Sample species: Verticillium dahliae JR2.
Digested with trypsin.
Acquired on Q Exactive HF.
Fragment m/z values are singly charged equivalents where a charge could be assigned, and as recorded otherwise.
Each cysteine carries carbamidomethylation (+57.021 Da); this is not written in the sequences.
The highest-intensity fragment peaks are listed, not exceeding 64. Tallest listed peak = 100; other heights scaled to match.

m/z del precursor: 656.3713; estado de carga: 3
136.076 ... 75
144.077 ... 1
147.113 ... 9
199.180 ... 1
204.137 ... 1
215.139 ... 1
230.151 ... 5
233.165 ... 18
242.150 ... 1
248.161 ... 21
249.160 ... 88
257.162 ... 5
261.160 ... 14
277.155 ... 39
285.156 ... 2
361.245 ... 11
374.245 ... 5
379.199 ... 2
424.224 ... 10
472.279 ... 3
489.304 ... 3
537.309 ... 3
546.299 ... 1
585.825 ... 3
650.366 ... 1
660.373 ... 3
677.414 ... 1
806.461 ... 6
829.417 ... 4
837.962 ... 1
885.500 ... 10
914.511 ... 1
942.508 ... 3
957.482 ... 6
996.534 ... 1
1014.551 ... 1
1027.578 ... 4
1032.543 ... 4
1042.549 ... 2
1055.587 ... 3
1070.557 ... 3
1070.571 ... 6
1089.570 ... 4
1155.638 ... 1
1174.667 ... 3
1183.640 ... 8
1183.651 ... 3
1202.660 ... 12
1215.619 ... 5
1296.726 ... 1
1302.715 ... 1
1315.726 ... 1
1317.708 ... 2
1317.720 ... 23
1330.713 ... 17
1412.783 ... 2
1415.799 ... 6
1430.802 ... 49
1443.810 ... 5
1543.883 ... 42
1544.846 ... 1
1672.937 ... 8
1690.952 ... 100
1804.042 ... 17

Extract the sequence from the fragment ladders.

The precursor sits at m/z 656.3713 with charge 3+, so the neutral mass is 1966.092 Da.

y ladder as read from the C-terminus, with water plus a proton (19.018) as the base:
y1 147.113: +128.095 = K
y2 248.161: +101.048 = T
y3 361.245: +113.084 = L/I
y4 489.304: +128.059 = Q
y 885.500: +396.196 = residues left unassigned
y 1014.551: +129.051 = E
y 1317.720: +303.169 = possibly F + R
y 1430.802: +113.082 = L/I
y 1543.883: +113.081 = L/I
y 1690.952: +147.069 = F
y 1804.042: +113.090 = L/I
Last y -> MH+ (whole peptide): 163.06 = Y

For the b series, read from the N-terminus and start from a proton (1.007):
b2 277.155: +276.148 = possibly L/I + Y
b3 424.224: +147.069 = F
b4 537.309: +113.085 = L/I

Combined: YLFLL(303.169 Da)E(396.196 Da)QLTK. These steps give only the mass of each gap. Leu and Ile weigh the same, so both are written L.

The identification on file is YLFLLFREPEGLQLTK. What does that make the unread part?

FR weighs 303.170, for the gap of 303.169.
PEGL weighs 396.201, for the gap of 396.196.
Calculated mass 1966.093 Da; observed 1966.092 Da.

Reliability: secure
Ion assignments:
- 136.076: immonium Y
- 147.113: y1
- 215.139: internal LT
- 230.151: y2-18
- 233.165: internal LF-28
- 242.150: internal LQ
- 248.161: y2
- 249.160: a2
- 261.160: internal LF
- 277.155: b2
- 361.245: y3
- 374.245: internal LFL
- 424.224: b3
- 472.279: y4-17
- 489.304: y4
- 537.309: b4
- 585.825: y10^2
- 650.366: precursor-18^3
- 885.500: y8
- 996.534: y9-18
- 1014.551: y9
- 1317.720: y11
- 1412.783: y12-18
- 1430.802: y12
- 1543.883: y13
- 1672.937: y14-18
- 1690.952: y14
- 1804.042: y15